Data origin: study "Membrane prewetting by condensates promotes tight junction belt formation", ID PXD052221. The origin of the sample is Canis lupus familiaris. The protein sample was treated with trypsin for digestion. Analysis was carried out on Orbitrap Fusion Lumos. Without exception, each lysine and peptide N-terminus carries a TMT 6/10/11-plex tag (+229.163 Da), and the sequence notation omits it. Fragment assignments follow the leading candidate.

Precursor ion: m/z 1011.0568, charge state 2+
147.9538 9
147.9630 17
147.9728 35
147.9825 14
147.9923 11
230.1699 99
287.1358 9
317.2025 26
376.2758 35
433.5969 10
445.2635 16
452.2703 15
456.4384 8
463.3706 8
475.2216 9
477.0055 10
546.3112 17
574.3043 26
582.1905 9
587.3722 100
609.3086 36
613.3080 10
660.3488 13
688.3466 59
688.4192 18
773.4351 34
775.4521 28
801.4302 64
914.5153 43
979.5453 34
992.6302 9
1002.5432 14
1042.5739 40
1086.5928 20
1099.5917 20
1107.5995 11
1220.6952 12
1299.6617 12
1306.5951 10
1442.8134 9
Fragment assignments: y3 (587.3722) | cleaved tag (230.1699) | b5 (801.4302) | b4 (688.3466) | b6 (914.5153) | b7 (1042.5739) | y1 (376.2758) | y7 (979.5453) | a5 (773.4351) | y5 (775.4521) | b3 (574.3043) | b1 (317.2025) | b8 (1099.5917) | y4 (688.4192) | a3 (546.3112) | b2 (445.2635) | p-NH3++ (1002.5432) | a4 (660.3488) | y9 (1220.6952) | y8 (1107.5995)
Candidates: {"SQENILQGFSTPNK": "99%"}
Molecular formula: C83[13C]8H147N21[15N]2O28
Calculated mass: 2020.0995 Da
Share of listed intensity explained: 72%
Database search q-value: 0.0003
Precursor neutral mass: 2020.099 Da
Stretches of unproven order: P12-N13